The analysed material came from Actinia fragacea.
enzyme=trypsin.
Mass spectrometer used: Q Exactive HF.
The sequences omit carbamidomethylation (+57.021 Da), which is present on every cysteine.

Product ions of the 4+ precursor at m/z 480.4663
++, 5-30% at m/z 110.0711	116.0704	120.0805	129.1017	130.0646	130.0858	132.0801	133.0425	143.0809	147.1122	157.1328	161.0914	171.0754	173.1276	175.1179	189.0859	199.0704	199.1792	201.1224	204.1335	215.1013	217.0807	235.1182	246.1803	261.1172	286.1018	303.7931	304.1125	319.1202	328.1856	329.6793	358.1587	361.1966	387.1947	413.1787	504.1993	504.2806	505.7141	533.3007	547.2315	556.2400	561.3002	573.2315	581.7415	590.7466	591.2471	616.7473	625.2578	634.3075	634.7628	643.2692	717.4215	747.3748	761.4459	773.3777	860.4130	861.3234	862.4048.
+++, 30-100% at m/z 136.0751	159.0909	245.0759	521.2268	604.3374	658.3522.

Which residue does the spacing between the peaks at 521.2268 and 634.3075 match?
The gap is 113.0807, which matches leucine or isoleucine (L/I), residue mass 113.0841.

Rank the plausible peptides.
1) WCDRPHGTTSSICWR [0.99]

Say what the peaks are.
521.23,y3
159.09,imm W
361.20,y2
175.12,y1
634.31,y4
110.07,imm H
133.04,imm C(cam)
319.12,a2
591.25,b10-H2O(2+)+i
590.75,b10-H2O(2+)
556.24,b9(2+)
261.12,y3(2+)
547.23,b9-H2O(2+)
505.71,b8(2+)
643.27,b11(2+)
504.20,y3-NH3
303.79,b7(3+)

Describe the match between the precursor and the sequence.
The error is -0.1 ppm relative to the theoretical m/z of 480.4663.